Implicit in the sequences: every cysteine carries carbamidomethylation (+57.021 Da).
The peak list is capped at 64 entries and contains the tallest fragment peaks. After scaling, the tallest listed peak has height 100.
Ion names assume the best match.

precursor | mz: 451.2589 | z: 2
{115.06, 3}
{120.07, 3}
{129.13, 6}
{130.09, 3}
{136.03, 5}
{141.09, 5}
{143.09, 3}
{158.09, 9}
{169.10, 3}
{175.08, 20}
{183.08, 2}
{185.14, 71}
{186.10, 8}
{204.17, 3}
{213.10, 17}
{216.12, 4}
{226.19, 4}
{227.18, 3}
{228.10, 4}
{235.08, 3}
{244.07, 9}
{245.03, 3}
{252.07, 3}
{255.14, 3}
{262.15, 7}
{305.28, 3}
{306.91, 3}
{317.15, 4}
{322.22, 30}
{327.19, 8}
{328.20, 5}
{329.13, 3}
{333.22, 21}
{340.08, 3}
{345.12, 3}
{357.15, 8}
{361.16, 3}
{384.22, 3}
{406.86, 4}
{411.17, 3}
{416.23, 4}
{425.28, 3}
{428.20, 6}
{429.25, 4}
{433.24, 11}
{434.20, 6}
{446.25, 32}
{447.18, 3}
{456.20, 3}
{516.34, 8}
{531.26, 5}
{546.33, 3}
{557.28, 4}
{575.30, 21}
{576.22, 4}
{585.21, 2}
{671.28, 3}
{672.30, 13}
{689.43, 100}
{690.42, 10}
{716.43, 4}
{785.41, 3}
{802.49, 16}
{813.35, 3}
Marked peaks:
689.43,y6
185.14,a2
446.25,y4
575.30,y5
333.22,y3
175.08,y1
213.10,b2
802.49,y7
672.30,y6-NH3
690.42,y6 M+1
158.09,y1-NH3
244.07,y2-H2O
327.19,b3
262.15,y2
576.22,y5 M+1
557.28,y5-H2O
447.18,y4 M+1
671.28,y6-H2O
456.20,b4
785.41,y7-NH3
Top hit: VLNELASR (0.99)
Modifications: none
Chemical formula: C38H68N12O13
Precursor error: +0.4 ppm
Intensity explained: 65%
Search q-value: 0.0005
Measured neutral mass: 900.503 Da

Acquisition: Species in the dataset: Rhizobium sp. Leaf68 and Sphingomonas sp. Leaf257. Two leaf commensal bacteria, Sphingomonas Leaf257 and Rhizobium Leaf68, were recovered from Arabidopsis phyllosphere after mono- or co-colonization and their proteomes compared. Growth on agar served as a reference to in planta conditions. The aim was to test whether co-occurrence shifts proteome allocation. Proteins were digested with trypsin. Instrument: Orbitrap Fusion; fragmentation: HCD. Fragments were measured at unit resolution, so match them within 0.5 m/z.